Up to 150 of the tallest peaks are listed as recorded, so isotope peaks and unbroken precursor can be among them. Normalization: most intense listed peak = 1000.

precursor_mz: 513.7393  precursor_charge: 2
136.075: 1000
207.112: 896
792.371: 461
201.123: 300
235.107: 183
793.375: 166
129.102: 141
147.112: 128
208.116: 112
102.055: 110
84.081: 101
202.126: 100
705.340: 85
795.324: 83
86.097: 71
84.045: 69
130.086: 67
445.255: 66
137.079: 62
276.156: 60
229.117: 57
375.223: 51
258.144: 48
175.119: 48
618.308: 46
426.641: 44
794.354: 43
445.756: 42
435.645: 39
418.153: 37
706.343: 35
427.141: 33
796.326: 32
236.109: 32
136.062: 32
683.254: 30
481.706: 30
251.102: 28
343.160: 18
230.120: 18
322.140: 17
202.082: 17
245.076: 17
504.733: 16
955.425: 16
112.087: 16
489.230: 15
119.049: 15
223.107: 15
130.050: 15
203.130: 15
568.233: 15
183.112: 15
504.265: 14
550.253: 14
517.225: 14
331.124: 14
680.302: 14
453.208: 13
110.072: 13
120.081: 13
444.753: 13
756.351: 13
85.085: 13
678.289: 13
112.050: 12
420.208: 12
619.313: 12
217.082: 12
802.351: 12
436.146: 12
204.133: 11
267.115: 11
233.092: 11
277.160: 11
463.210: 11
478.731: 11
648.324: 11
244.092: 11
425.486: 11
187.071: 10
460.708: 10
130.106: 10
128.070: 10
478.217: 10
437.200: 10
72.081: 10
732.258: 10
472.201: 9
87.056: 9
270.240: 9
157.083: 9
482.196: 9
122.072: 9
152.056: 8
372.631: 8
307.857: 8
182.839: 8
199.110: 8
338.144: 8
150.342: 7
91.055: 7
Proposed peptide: AYSSNEVEK
Assignment confidence: near certain
Formula: C43H67N11O18 | Theoretical neutral mass: 1025.4666 Da | Error: -2.4 ppm | Explained intensity: 81% | Source protein: Anaphase-promoting complex subunit 1 (ANAPC1, Q9H1A4) | Location: 141-149 | Protein's organism: Homo sapiens | Residues whose order the peaks leave open: none
Matched peaks:
  72.08 V immonium
  84.05 E-H2O immonium
  84.08 K-NH3 immonium
  85.09 K-NH3 immonium M+1
  87.06 N immonium
  102.06 E immonium
  129.10 y1-H2O
  130.09 y1-NH3
  130.11 y1-H2O M+1
  136.08 Y immonium
  137.08 Y immonium M+1
  147.11 y1
  201.12 int. EV-CO
  202.08 int. SN
  202.13 int. EV-CO M+1
  203.13 int. EV-CO M+2
  207.11 a2
  208.12 a2 M+1
  223.11 int. YS-CO
  229.12 int. EV
  230.12 int. EV M+1
  233.09 int. YS-H2O
  235.11 b2
  236.11 b2 M+1
  244.09 int. NE
  251.10 int. YS
  258.14 y2-H2O
  276.16 y2
  277.16 y2 M+1
  322.14 b3
  331.12 int. SNE
  343.16 int. NEV
  375.22 y3
  418.15 int. SSNE
  472.20 int. NEVE
  478.22 y8++
  504.27 y4
  504.73 precursor-H2O++
  618.31 y5
  619.31 y5 M+1
  705.34 y6
  706.34 y6 M+1
  792.37 y7
  793.38 y7 M+1
  955.43 y8

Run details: The analysed material came from Homo sapiens. enzyme=trypsin. Fragmentation was carried out by HCD.